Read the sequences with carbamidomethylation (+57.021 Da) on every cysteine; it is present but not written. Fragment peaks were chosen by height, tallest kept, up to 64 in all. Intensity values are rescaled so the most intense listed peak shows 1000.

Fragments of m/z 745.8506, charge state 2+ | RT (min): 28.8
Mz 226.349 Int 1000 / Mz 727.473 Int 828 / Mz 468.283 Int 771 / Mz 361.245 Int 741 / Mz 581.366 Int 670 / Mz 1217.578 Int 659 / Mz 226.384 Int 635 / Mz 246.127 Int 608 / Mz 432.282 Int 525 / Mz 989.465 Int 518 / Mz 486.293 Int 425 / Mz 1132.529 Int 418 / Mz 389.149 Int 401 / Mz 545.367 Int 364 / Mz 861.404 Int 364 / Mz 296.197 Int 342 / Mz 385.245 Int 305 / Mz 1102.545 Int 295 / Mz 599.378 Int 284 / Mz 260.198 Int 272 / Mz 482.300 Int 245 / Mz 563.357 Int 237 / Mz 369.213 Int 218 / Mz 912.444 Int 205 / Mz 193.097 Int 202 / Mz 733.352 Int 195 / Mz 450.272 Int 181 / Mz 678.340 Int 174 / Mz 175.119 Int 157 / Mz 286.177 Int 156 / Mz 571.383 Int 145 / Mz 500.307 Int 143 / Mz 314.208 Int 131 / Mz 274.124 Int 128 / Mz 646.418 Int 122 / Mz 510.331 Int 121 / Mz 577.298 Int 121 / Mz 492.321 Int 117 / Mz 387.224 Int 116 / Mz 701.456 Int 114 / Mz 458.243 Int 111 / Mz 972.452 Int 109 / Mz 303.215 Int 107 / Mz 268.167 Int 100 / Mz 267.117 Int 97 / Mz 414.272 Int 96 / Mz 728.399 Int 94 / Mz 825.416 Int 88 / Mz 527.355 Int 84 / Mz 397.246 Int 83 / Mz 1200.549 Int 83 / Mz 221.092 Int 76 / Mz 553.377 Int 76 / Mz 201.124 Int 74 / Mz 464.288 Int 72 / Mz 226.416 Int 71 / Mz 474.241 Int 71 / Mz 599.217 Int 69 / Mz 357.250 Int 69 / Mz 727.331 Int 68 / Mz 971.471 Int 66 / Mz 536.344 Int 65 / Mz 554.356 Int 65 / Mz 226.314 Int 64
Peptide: CIDIQQSNEVER
ID confidence: 0.99
Mods: only the fixed ones
Mass error: +2.4 ppm
Share of listed intensity explained: 23%
Protein: Rapamycin-insensitive companion of mTOR (RICTOR, Q6R327)
Residues: 132-143
Organism: Homo sapiens
Observed mass: 1489.687 Da
Order not fixed by the main ion series: C1-I2, S7-E11
Peaks accounted for: y10 (1217.578), a2 (246.127), y8 (989.465), b3 (389.149), y7 (861.404), y9 (1102.545), y6 (733.352), y1 (175.119), b2 (274.124), y8-NH3 (972.452), y10-NH3 (1200.549)

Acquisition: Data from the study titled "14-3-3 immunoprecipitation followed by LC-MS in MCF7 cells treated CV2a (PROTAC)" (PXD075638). Organism: Homo sapiens. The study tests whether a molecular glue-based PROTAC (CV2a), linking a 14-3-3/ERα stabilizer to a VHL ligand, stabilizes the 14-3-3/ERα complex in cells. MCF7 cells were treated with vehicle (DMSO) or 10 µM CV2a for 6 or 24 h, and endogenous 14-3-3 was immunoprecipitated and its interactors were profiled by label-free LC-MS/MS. The sample: strain: MCF7; material: cells; extract: pan-14-3-3 immunoprecipitation. Protein cleavage by trypsin. Mass spectrometer: Orbitrap Exploris 480. Fragmentation method: HCD.